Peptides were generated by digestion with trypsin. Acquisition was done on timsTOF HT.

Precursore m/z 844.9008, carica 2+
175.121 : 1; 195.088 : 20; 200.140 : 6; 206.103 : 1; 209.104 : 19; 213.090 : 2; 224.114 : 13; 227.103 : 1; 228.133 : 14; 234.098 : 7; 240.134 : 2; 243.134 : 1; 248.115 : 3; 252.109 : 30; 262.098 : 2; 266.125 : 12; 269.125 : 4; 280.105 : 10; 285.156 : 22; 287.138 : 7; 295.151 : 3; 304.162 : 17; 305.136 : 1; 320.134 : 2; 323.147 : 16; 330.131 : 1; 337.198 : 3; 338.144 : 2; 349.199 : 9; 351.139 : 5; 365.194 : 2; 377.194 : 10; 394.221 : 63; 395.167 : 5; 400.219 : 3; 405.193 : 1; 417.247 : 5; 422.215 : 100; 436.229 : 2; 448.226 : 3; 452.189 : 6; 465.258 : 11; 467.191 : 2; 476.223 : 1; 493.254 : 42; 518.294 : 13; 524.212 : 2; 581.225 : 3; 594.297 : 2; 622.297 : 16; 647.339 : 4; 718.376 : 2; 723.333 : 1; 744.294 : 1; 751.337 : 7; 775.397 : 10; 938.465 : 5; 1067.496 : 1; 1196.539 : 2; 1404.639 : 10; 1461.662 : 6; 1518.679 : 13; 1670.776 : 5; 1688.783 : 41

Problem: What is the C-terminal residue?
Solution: Arginine, R.

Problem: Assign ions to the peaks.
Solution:
175.121 y(1)
304.162 y(2)
417.247 y(3)
518.294 y(4)
647.339 y(5)
718.376 y(6)
775.397 y(7)
938.465 y(8)
1067.496 y(9)
1196.539 y(10)
1404.639 y(12)
1461.662 y(13)
1518.679 y(14)
228.133 b(2)
285.156 b(3)
422.215 b(4)
493.254 b(5)
622.297 b(6)
751.337 b(7)
287.138 y(2)-NH3
400.219 y(3)-NH3
200.140 a(2)
394.221 a(4)
465.258 a(5)
594.297 a(6)
1688.783 precursor
195.088 int(GH)
209.104 int(HA)
243.134 int(LE)
252.109 int(GGH)
266.125 int(GHA)
320.134 int(HAE-H2O)
323.147 int(GGHA)
330.131 int(AEE)
338.144 int(HAE)
395.167 int(GHAE)
467.191 int(HAEE)

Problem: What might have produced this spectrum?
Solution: (cam)-IGGHAEEYGAETLER - 90%

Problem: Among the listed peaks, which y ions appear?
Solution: y1, y2, y3, y4, y5, y6, y7, y8, y9, y10, y12, y13 and y14.

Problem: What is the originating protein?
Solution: Hemoglobin subunit alpha-A (A0A8B9IH73, Anser cygnoides), residues 18 to 32 (shared; other genes: 1).

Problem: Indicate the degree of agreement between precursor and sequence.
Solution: That is an error of +4.1 ppm, since the calculated m/z is 844.8974.